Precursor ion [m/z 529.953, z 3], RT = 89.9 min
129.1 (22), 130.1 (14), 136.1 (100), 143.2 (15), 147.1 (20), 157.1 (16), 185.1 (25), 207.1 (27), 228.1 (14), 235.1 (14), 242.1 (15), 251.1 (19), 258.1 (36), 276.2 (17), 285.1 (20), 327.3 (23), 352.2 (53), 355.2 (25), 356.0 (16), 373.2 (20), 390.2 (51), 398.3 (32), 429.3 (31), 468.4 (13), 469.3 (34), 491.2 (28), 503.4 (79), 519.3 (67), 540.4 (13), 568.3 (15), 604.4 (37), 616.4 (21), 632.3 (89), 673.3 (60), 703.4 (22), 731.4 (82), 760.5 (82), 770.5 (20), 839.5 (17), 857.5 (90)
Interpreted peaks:
y1 +K	147.1
y2 +E	276.2
y3 +N	390.2
y4 +L	503.4
y5 +I	616.4
y6 +G	673.3
y7 +S	760.5
y8 +P	857.5
y8²⁺	429.3
b2 +YA	235.1
b4 +FH	519.3
b5 +L	632.3
b6 +V	731.4
y1-H2O	129.1
y3-NH3	373.2
y8-H2O	839.5
a2	207.1
a6	703.4
Imm-Y	136.1
Rank 1: YAFHLVPSGILNEK
Assignment confidence: almost certain, 99%
Chemical formula: C75H114N18O20; Monoisotopic mass: 1586.8457 Da; Explained intensity: 65%; From protein: Adenylosuccinate synthetase (AB1Y20_022630, A0AB34JHJ6); Position in protein: 109-122; Neutral mass: 1586.837 Da

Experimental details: Sample: Prymnesium parvum. Sample details: strain: 12B1; material: lyophilized cell pellet; extract: tryptic peptides (urea/SDS lysate). The peptides come from proteins digested with trypsin. Instrument: Orbitrap Fusion (fragmentation by HCD). Low-resolution MS/MS; allow 0.5 m/z on fragment masses.